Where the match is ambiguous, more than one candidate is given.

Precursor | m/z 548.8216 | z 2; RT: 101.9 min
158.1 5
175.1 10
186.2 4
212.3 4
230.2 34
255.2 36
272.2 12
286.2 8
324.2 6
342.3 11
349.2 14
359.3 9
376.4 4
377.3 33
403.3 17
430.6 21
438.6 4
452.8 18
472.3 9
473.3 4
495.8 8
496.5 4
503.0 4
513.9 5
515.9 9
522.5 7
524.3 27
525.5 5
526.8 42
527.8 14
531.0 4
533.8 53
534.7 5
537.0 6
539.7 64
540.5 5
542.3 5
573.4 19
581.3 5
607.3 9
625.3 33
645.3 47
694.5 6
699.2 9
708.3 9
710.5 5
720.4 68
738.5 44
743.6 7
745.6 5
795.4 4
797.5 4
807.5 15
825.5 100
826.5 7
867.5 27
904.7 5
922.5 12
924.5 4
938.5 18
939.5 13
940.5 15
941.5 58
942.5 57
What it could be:
1) (+229.16)-FFTISPR, 99%
Modifications: a TMT 6/10/11-plex tag on the N-terminus
Molecular formula: C50[13C]4H82N11[15N]O12
Calculated monoisotopic mass: 1095.6280 Da
Precursor error: +0.6 ppm
Intensity explained: 49%
Bond coverage: 6 of 6
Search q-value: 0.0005
Source protein: Narbonolide/10-deoxymethynolide synthase PikA1 (PAPYR_8948, A0ABQ8U9J5)
Protein positions: 11729-11735
Taxon: Paratrimastix pyriformis
Precursor neutral mass: 1095.629 Da
Order not shown by the fragments: none
Annotation: b5 at 825.5; y6 at 720.4; prec-H2O(2+) at 539.7; b4 at 738.5; y2-NH3 at 255.2; b3 at 625.3; b1 at 377.3; b2 at 524.3; y5 at 573.4; b5-H2O at 807.5; a1 at 349.2; y2 at 272.2; b6 at 922.5; y3-NH3 at 342.3; y1 at 175.1; y3 at 359.3; y4 at 472.3; b3-H2O at 607.3; b5 isotope at 826.5; a4 at 710.5; b6-H2O at 904.7; y1-NH3 at 158.1; a2 at 496.5; a5 at 797.5

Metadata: organism=Paratrimastix pyriformis. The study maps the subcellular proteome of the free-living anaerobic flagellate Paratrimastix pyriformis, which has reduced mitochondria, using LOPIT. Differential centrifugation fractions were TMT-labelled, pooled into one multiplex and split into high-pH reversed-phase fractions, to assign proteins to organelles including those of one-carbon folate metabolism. Conditions of this sample: material: cells; tmt channels: differential centrifugation subcellular fractions (LOPIT). Protein digestion was performed with trypsin. Recorded with CID fragmentation (instrument: Orbitrap Fusion). Fragment tolerance: 0.5 m/z.